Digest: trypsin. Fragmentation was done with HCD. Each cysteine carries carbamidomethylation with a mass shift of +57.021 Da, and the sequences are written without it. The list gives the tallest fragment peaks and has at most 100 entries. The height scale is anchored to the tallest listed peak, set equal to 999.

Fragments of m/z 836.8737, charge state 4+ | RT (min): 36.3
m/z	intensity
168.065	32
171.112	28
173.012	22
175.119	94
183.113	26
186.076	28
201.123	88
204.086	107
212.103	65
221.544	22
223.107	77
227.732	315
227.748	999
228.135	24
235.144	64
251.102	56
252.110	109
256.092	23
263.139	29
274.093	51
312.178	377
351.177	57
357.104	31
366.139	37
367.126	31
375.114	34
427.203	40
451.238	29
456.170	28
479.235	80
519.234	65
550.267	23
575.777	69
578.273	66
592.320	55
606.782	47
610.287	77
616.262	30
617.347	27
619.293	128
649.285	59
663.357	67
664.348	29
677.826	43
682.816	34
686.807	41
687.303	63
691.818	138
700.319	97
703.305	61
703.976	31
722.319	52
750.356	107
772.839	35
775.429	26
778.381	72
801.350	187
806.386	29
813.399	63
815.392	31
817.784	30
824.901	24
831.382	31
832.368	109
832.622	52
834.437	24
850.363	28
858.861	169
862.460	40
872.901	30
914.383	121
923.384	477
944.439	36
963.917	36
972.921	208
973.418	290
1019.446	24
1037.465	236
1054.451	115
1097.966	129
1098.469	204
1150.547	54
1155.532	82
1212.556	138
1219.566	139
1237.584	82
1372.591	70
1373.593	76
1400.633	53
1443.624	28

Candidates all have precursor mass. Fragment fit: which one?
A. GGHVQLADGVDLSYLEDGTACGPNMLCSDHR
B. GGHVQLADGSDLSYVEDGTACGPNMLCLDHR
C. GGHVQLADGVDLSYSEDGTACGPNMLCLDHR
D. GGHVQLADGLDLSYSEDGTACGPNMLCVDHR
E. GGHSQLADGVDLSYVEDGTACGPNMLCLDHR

Final answer: B, GGHVQLADGSDLSYVEDGTACGPNMLCLDHR. Matching the b and y ions to the spectrum gives 9 for A, 36 for B, 25 for C, 9 for D and 31 for E.

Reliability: 99%
Peak annotations:
175.119 y1
183.113 internal LS-H2O
201.123 internal LS
212.103 internal PN
223.107 internal SY-CO
228.135 internal VQ
235.144 internal YV-CO
251.102 internal SY
252.110 b3
263.139 internal YV
312.178 y2
351.177 b4
375.114 internal DGSD
427.203 y3
451.238 a5
479.235 b5
519.234 b11++
575.777 b12++
578.273 y9++
592.320 b6
606.782 y10++
610.287 b13-H2O++
619.293 b13++
663.357 b7
686.807 y11++
687.303 y11++ iso1
691.818 b14-H2O++
700.319 y5
703.305 y18+++
722.319 y12++
750.356 b15++
772.839 y13++
778.381 b8
801.350 y14++
813.399 y6
832.368 parent-H2O++++
832.622 parent-NH3++++
858.861 y15++
914.383 y16-H2O++
923.384 y16++
944.439 y7
963.917 y17-H2O++
972.921 y17++
973.418 y17++ iso1
1019.446 b11-H2O
1037.465 b11
1054.451 y18++
1097.966 y19++
1098.469 y19++ iso1
1150.547 b12
1155.532 y9
1212.556 y10
1219.566 b13-H2O
1237.584 b13
1372.591 y11
1373.593 y11 iso1
1400.633 b14
1443.624 y12